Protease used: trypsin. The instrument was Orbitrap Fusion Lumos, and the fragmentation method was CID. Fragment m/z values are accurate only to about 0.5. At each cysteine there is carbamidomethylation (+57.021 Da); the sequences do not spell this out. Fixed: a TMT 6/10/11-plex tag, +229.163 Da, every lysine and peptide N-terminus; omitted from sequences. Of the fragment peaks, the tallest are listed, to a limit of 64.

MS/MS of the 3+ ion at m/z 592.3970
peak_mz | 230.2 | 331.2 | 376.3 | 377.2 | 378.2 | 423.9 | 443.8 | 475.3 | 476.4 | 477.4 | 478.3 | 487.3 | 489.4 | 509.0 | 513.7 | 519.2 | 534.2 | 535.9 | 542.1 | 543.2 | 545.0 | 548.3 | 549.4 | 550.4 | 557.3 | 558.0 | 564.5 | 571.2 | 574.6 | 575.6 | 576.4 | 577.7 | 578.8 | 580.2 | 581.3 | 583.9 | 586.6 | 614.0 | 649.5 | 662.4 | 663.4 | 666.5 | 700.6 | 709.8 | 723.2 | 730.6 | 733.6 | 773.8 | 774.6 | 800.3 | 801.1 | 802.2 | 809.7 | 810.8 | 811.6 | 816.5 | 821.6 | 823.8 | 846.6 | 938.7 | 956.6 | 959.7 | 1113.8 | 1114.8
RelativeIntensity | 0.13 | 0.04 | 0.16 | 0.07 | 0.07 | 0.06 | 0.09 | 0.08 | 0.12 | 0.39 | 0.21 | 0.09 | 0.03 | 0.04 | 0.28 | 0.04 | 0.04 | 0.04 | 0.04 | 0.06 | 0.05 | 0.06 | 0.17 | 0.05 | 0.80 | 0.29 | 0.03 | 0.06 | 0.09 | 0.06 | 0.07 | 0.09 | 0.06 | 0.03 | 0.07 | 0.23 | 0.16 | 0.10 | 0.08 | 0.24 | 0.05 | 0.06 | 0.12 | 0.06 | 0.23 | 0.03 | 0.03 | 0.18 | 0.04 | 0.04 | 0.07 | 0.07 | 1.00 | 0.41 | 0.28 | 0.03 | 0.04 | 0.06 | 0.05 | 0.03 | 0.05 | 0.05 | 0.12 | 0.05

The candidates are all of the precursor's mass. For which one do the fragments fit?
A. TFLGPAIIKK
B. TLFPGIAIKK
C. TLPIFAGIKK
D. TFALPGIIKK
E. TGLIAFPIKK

Candidate D. The number of matched b and y ions is 12 for A, 9 for B, 10 for C, 17 for D and 9 for E.

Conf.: high
Fragment matches: y1 376.3 | y2 733.6 | y3 846.6 | y3(2+) 423.9 | y4 959.7 | y5(2+) 509.0 | y6 1113.8 | y6(2+) 557.3 | y7(2+) 614.0 | y8(2+) 649.5 | y9(2+) 723.2 | b1 331.2 | b3 549.4 | b4 662.4 | b6 816.5 | b9(2+) 700.6 | prec-18(3+) 586.6 | b3 iso1 550.4 | b4 iso1 663.4 | y6 iso1 1114.8